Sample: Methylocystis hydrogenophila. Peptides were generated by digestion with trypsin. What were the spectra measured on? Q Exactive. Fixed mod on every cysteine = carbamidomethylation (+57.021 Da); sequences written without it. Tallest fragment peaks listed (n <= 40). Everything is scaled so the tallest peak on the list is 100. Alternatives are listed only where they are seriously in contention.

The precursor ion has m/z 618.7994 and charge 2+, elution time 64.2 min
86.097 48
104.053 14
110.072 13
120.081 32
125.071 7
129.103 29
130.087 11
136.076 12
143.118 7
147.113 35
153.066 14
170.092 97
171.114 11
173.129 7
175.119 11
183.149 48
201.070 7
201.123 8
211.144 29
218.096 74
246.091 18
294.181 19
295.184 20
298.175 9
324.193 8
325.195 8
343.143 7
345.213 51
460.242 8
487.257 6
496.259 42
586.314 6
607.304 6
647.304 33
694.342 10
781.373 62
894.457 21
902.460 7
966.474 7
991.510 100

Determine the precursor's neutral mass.
1235.584 Da, i.e. (m/z − 1.00728) × 2.

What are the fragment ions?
[(147.113, "y1 +K"), (345.213, "y3 +PT"), (460.242, "y4 +D"), (607.304, "y5 +F"), (694.342, "y6 +S"), (781.373, "y7 +S"), (894.457, "y8 +L"), (991.510, "y9 +P"), (496.259, "y9^2+"), (246.091, "b2 +NM"), (343.143, "b3 +P"), (129.103, "y1-18"), (130.087, "y1-17"), (487.257, "y9-18^2+"), (218.096, "a2"), (173.129, "internal-LS-28"), (183.149, "internal-PL-28"), (201.123, "internal-LS"), (211.144, "internal-PL"), (298.175, "internal-PLS"), (647.304, "internal-PLSSFD"), (86.097, "L/I immonium"), (104.053, "M immonium"), (120.081, "F immonium")]

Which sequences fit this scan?
NMPLSSFDPTK (0.99)